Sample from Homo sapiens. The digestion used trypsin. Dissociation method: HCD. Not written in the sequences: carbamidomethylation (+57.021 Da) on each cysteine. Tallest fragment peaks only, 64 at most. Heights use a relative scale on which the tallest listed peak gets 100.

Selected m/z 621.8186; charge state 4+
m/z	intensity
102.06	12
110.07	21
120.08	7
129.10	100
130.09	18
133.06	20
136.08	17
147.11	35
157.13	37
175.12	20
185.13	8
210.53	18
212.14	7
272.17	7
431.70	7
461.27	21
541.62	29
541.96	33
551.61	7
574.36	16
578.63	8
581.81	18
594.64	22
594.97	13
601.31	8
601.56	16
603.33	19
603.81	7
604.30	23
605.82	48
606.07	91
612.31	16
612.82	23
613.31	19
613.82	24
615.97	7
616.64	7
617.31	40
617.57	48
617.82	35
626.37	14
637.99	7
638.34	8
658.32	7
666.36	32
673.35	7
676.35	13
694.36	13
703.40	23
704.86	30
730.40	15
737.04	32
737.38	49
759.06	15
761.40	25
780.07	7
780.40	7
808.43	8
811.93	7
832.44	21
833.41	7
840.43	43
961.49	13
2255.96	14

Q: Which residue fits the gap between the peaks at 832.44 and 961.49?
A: Observed difference: 129.05. Matching residue: glutamate (E). Residue mass: 129.04.

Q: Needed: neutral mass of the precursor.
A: 2483.245 Da, which is the difference m/z − 1.00728 multiplied by 4.

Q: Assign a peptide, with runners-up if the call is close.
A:
1. M[+15.9949]KKAEEEYKLEKEEEISNLK - 99%

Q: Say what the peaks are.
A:
y1-H2O 129.10
precursor-CH4SO 4+ isotope 606.07
y18 3+ isotope 737.38
precursor-NH3 4+ 617.57
precursor-CH4SO 4+ 605.82
precursor-H2O 4+ 617.31
precursor-NH3 4+ isotope 617.82
y1 147.11
y13 3+ isotope 541.96
y11 2+ 666.36
y18 3+ 737.04
y13 3+ 541.62
y6 703.40
b5 604.30
y4 461.27
y7 832.44
y1-NH3 130.09
imm(Y) 136.08
y5 574.36
y12 2+ 730.40
y17 3+ 694.36
y8 961.49
imm(E) 102.06
y10-NH3 2+ 601.31
b2-CH4SO 212.14
y13 2+ 811.93
b13 3+ 551.61
b7 2+ 431.70

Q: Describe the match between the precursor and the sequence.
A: Error in ppm: -0.5 (calculated m/z 621.8189).

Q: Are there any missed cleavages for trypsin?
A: Count: 4. Location: after K2, K3, K9 and K12.